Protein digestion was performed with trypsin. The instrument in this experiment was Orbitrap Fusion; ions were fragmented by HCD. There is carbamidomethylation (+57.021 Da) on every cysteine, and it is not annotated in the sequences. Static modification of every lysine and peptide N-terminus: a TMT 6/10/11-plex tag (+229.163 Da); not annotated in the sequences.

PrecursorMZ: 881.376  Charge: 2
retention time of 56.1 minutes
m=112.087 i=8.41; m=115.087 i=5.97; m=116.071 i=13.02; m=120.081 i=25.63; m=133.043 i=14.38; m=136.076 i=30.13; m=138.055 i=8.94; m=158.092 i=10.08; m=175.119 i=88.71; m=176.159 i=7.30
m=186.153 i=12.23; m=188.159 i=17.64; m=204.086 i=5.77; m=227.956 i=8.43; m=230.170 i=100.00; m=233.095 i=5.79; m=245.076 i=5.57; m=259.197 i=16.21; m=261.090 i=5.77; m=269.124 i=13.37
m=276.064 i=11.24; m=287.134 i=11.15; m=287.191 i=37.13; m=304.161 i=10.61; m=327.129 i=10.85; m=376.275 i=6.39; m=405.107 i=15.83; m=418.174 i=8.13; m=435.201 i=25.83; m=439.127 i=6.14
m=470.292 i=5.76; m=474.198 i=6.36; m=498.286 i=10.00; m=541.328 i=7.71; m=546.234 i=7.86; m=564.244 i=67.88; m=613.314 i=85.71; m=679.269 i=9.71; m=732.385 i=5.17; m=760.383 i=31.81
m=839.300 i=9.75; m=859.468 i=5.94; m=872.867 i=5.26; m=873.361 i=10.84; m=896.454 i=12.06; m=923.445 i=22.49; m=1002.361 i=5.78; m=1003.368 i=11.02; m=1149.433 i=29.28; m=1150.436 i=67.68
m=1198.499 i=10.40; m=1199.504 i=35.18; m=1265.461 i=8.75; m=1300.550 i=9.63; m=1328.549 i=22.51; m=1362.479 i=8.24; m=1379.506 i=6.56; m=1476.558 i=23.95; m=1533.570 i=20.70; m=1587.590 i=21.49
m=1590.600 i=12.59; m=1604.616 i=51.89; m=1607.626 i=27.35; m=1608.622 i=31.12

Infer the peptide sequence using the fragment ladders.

The precursor at m/z 881.376 with charge 2+ has a neutral mass of 1760.737 Da.

y series read C-terminus first; origin at water plus a proton (19.018):
y1 175.119: +156.101 = R
y2 304.161: +129.042 = E
y3 435.201: +131.040 = M
y4 564.244: +129.043 = E
y5 679.269: +115.025 = D
y6 839.300: +160.031 = C(+57.02)
y7 1002.361: +163.061 = Y
y8 1149.433: +147.072 = F
What remains between the final y ion and the whole peptide (MH+)? 612.31 = an unresolved gap

The b series goes from the N-terminus, and its starting value is a proton (1.007):
b1 287.191: +286.184 = G with the terminal +229.16
b3 498.286: +211.095 = a mass that would fit N + P
b4 613.314: +115.028 = D
b5 760.383: +147.069 = F
b6 923.445: +163.062 = Y
b8 1198.499: +275.054 = a mass that would fit C(+57.02) + D

The steps fix G<211.095>DFYCDEMER, where a mass stands for residues that they leave open.

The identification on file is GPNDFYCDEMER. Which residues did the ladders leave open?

PN accounts for the 211.095 gap (calc. 211.096).
Calculated mass 1760.734 Da; observed 1760.737 Da.

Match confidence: 99%
Annotated peaks: 112.087 = Imm-R-17; 120.081 = Imm-F; 133.043 = Imm-C(cam); 136.076 = Imm-Y; 158.092 = y1-17; 175.119 = y1; 230.170 = intact tag; 233.095 = internal EM-28; 245.076 = internal DE; 259.197 = a1; 261.090 = internal EM; 276.064 = internal CD; 287.134 = y2-17; 287.191 = b1; 304.161 = y2; 327.129 = internal PND; 405.107 = internal CDE; 418.174 = y3-17; 435.201 = y3; 439.127 = internal YCD; 470.292 = a3; 474.198 = internal PNDF; 498.286 = b3; 546.234 = y4-18; 564.244 = y4; 613.314 = b4; 679.269 = y5; 732.385 = a5; 760.383 = b5; 839.300 = y6; 872.867 = precursor-17(2+); 873.361 = precursor-17(2+) isotope; 923.445 = b6; 1002.361 = y7; 1149.433 = y8; 1198.499 = b8